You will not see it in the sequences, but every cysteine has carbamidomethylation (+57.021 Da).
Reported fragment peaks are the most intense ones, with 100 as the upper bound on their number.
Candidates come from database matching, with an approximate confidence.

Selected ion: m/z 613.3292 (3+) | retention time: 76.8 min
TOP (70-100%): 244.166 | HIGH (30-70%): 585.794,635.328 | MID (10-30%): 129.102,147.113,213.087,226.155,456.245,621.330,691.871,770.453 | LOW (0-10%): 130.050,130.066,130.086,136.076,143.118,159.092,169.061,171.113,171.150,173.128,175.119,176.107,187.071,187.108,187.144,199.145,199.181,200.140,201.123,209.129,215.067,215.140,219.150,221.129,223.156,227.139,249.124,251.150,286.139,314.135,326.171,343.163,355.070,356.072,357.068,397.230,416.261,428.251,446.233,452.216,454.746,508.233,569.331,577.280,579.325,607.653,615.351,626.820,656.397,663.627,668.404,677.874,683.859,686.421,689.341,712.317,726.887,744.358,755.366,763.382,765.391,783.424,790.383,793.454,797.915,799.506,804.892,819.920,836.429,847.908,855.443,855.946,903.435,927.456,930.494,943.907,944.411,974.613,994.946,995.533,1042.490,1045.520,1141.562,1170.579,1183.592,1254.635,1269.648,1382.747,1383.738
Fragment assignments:
ion	m/z
y1-H2O	129.102
y1-NH3	130.086
y1	147.113
internal LT-CO	187.144
b2	200.140
internal PD	213.087
internal LT	215.140
internal LH-CO	223.156
y2-H2O	226.155
y2-NH3	227.139
y2	244.166
internal LH	251.150
internal IPD	326.171
b7++	397.230
b8-NH3++	446.233
b8++	454.746
y4	456.245
y5	569.331
b10-NH3++	577.280
b10++	585.794
precursor-NH3+++	607.653
b11-NH3++	626.820
b11++	635.328
b6	656.397
y6	668.404
b12++	691.871
y13++	763.382
y7	783.424
b7	793.454
b14++	797.915
y14++	819.920
y15++	855.443
y15++ isotope	855.946
y8	930.494
y9	1045.520
b10	1170.579
b11	1269.648
b12	1382.747
b12 isotope	1383.738
Top hit: KALTELHDFDVIPDPK
Confidence: 0.99
Monoisotopic mass: 1836.9622 Da
Mass error: +2.0 ppm
Bond coverage: 12 of 15
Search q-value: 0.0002
Protein's organism: Pristionchus pacificus

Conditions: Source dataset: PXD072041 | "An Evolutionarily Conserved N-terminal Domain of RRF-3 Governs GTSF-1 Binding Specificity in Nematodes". Species in the dataset: Caenorhabditis briggsae and Pristionchus pacificus. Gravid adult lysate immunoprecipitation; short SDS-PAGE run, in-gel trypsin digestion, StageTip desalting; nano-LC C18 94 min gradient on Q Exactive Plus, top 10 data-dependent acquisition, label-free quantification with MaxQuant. Enzymatic digestion was performed using trypsin. Note that the data were acquired on Q Exactive Plus with HCD fragmentation.